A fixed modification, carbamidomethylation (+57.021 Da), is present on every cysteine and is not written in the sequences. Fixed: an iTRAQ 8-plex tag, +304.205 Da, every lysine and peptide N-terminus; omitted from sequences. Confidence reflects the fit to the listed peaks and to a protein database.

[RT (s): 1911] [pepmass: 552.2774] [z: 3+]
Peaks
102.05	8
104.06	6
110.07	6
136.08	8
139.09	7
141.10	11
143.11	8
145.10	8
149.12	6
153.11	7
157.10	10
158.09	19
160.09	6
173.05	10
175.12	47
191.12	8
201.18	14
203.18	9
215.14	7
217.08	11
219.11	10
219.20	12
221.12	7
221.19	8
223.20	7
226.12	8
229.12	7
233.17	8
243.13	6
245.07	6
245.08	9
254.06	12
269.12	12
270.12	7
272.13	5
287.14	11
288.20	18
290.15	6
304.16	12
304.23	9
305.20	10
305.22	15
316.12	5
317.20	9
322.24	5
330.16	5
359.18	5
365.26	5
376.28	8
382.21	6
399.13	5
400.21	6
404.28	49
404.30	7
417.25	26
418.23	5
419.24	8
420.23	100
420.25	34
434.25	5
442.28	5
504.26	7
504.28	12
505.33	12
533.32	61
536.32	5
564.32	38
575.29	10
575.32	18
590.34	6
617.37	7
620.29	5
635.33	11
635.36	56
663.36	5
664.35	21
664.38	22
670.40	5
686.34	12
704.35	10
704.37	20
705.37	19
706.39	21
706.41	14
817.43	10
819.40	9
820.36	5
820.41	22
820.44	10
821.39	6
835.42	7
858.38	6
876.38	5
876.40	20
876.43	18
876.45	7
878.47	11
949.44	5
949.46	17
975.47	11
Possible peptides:
1. DLM(ox)VGDEASELR - 99%
Molecular formula: C61[13C]7H115N18[15N]O26S
Monoisotopic mass: 1653.8187 Da
Precursor error: -5.0 ppm
Share of listed intensity explained: 23%
Bonds covered: 10 of 11
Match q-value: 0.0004
Protein match: Actin-related protein 2 (CORO2B, A0ABI7XA77)
Protein's organism: Felis catus
Residues whose order the peaks leave open: D1-L2
Fragment matches:
158.09,y1-17
175.12,y1
288.20,y2
330.16,int. SEL
400.21,y3-17
417.25,y3
504.28,y4
505.33,a2
533.32,b2
575.32,y5
686.34,y6-18
704.35,y6
819.40,y7
858.38,y8-18
876.40,y8
975.47,y9

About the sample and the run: The specimen is from Felis catus. Experimental condition: time: 7 days post-infection. Digestion protease: trypsin. Mass spectrometer used: TripleTOF 5600.